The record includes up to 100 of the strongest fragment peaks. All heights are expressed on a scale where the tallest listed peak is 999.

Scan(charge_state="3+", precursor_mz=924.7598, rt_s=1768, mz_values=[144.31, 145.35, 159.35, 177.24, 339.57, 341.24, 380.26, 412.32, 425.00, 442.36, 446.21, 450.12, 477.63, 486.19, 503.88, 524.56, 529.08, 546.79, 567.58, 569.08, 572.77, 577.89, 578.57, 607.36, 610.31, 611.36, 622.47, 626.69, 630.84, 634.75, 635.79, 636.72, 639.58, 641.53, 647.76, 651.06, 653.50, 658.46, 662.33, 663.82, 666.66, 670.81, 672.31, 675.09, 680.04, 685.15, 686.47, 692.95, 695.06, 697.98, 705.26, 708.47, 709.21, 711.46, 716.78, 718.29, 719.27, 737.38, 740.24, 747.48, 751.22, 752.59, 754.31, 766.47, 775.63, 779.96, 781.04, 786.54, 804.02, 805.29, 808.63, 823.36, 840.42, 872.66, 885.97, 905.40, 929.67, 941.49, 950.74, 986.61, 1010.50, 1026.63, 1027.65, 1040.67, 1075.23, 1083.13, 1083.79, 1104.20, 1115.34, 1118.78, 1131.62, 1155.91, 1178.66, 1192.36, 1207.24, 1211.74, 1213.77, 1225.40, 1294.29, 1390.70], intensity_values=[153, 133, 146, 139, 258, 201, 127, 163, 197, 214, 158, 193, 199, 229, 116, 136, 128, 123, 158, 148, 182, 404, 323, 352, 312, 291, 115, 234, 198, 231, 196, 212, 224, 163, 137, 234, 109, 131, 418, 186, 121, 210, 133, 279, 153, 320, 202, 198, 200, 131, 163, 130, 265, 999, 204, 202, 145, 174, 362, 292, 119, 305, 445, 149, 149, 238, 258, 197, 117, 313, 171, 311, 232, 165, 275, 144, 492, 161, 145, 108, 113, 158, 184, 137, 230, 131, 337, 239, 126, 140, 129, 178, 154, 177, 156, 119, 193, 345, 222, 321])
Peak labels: 578.57 = y6, 672.31 = b7, 685.15 = y14++, 752.59 = b15++, 986.61 = y10, 1178.66 = y24++, 1211.74 = b24++
Candidates, best first:
#1 MPGMSPANPSLHSPVPDASHSPRAGTSS, probability 90%
Mods: none; Theoretical neutral mass: 2771.2755 Da; Explained intensity: 7%; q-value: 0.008; Protein match: Mediator of RNA polymerase II transcription subunit 14 (MED14, O60244); Location: 1124-1151; Taxon: Homo sapiens; Measured neutral mass: 2771.258 Da; Order not fixed by the main ion series: M1-M4, S5-A7, N8-P14, P16-A18, S19-P22, R23-A24, G25-S28

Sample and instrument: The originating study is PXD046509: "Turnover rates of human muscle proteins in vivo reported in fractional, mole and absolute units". Organism of origin: Homo sapiens. Sample details: material: vastus lateralis muscle; clinical group: healthy, physically active; treatment: daily deuterium oxide (D2O) intake; time: day 8 of D2O intake. Proteolysis was carried out with trypsin. Precursors were fragmented using HCD; instrument: Q Exactive HF. The fragment scans are low resolution (about ±0.5 m/z).